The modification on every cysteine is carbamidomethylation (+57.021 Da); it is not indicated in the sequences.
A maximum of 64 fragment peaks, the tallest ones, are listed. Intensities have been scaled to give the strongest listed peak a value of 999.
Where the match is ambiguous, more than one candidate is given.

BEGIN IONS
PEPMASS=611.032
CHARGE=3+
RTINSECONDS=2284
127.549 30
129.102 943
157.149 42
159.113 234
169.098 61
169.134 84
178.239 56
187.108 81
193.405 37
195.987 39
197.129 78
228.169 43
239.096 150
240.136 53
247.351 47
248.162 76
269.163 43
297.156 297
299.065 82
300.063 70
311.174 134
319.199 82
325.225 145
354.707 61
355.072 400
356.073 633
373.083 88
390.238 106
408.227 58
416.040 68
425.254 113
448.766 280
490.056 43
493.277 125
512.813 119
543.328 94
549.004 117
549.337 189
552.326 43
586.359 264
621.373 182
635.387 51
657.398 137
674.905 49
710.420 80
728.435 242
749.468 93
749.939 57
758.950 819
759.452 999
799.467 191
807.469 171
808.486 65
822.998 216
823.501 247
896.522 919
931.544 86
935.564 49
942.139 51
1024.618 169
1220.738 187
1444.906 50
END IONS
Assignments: 129.102 [y1-H2O], 159.113 [a2], 169.098 [b2-H2O], 169.134 [PV-CO internal], 187.108 [b2], 197.129 [PV internal], 240.136 [PAA internal], 248.162 [y2], 297.156 [PAQ internal], 311.174 [PAAA internal], 319.199 [y3], 325.225 [VKP internal], 354.707 [b7++], 390.238 [y4], 408.227 [PAAAP internal], 425.254 [KPAQ internal], 448.766 [y10++], 493.277 [PAQPV internal], 512.813 [y11++], 543.328 [b11-H2O++], 549.004 [y17+++], 549.337 [y17+++ M+1], 586.359 [y6], 621.373 [PAQPVK internal], 657.398 [y7], 674.905 [y14++], 710.420 [y15++], 728.435 [y8], 749.939 [y16-H2O++], 758.950 [y16++], 759.452 [y16++ M+1], 799.467 [y9], 807.469 [b8], 822.998 [y17++], 823.501 [y17++ M+1], 896.522 [y10], 935.564 [b9], 1024.618 [y11], 1220.738 [y13]
Potential peptides:
  SVKPAQPVKPAAAPVAATK (very strong, 99%)
Mods: none
Formula: C83H143N23O23
Monoisotopic mass: 1830.0727 Da
Bonds covered: 15 of 18
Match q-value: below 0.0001
Protein match: Hyaluronan/mRNA-binding protein domain-containing protein (vig-1, H2KYR1)
Protein positions: 45-63
Neutral mass: 1830.074 Da
Order taken from the database: S1-V2, P14-V15, T18-K19

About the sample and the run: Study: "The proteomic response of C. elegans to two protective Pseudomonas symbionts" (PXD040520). Sample origin: Caenorhabditis elegans. Sample conditions: material: whole body; genotype: wild type; treatment: Escherichia coli OP50 (control); time: 12 h post L4 (young adult); medium: peptone-free medium plates. The digestion used trypsin. MS/MS on Orbitrap Fusion Lumos, fragmentation by HCD.